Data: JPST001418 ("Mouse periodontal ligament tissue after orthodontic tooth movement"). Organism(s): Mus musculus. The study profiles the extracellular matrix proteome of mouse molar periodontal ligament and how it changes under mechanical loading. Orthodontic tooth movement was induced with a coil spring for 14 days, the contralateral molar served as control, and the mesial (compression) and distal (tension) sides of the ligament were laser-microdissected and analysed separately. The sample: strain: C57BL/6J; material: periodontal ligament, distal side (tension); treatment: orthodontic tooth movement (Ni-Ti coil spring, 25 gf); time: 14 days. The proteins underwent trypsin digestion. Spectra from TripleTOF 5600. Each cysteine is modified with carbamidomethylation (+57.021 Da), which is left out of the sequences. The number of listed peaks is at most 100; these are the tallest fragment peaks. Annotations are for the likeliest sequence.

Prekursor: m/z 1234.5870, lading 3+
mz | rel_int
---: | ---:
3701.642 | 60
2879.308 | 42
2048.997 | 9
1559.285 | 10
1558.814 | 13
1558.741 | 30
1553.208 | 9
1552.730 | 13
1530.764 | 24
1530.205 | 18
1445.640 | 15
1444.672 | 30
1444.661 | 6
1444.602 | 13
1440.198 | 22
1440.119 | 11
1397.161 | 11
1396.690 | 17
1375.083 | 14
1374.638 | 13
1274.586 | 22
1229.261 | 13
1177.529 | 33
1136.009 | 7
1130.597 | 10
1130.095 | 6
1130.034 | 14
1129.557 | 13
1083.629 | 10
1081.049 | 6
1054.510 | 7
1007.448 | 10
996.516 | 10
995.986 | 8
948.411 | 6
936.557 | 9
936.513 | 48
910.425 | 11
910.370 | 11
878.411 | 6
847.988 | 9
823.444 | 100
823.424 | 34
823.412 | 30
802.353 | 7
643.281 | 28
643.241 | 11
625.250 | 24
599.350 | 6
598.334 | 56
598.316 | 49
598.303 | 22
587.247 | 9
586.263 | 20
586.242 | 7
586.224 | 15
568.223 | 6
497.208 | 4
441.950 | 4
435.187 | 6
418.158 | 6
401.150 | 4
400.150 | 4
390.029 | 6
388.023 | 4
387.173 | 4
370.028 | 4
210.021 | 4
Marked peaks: y5 at 598.316; y7 at 823.424; y8 at 936.513; y18++ at 995.986; y21++ at 1129.557; y27++ at 1396.690; y30++ at 1530.205; y31++ at 1558.741; b5 at 418.158; b7 at 586.242; b8 at 643.281; b12 at 1007.448; b14 at 1177.529; b15 at 1274.586; b17 at 1444.661; b31 at 2879.308; b5-H2O at 400.150; b6-H2O at 497.208; b8-H2O at 625.250
Possible identities:
* TGDSGPAGP[+15.9949]PGPP[+15.9949]GPP[+15.9949]GPP[+15.9949]GPPSGGYDFSFLPQPPQEK (very low)
* TGDSGPAGPP[+15.9949]GPP[+15.9949]GPP[+15.9949]GP[+15.9949]PGPPSGGYDFSFLPQPPQEK (very low)